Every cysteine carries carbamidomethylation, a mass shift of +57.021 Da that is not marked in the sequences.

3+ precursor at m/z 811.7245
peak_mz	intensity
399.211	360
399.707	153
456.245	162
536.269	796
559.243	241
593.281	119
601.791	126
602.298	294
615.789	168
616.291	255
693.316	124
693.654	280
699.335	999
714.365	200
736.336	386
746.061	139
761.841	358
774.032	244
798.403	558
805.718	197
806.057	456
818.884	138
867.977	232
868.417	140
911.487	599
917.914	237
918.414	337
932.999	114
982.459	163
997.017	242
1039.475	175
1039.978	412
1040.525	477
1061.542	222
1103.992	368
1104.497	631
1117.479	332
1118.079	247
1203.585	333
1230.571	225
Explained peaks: {"y3": 399.211, "y4": 536.269, "y5": 699.335, "y6": 798.403, "y6^2": 399.707, "y7": 911.487, "y7^2": 456.245, "y8": 1040.525, "y9": 1203.585, "y9^2": 602.298, "y14^2": 917.914, "y16^2": 1039.475, "y16^3": 693.316, "y17^2": 1103.992, "y17^3": 736.336, "y18^3": 774.032, "b6": 714.365, "b9": 1117.479, "b9^2": 559.243, "b10": 1230.571, "b10^2": 615.789, "b12^2": 761.841, "parent-18^3": 805.718, "parent-17^3": 806.057, "b10^2+i": 616.291, "y16^3+i": 693.654, "y14^2+i": 918.414, "y16^2+i": 1039.978, "y17^2+i": 1104.497}
Best candidate: ILEDKDCENIYELVYHSHR, confident
PTMs: only the fixed ones
Theoretical neutral mass: 2432.1431 Da
Mass error: +3.5 ppm
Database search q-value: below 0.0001

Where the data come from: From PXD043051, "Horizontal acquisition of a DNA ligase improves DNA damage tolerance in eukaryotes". Biological source: Adineta vaga. Recorded for this sample: material: whole animal soluble protein extract. Peptides were generated by digestion with trypsin. MS instrument: timsTOF Pro.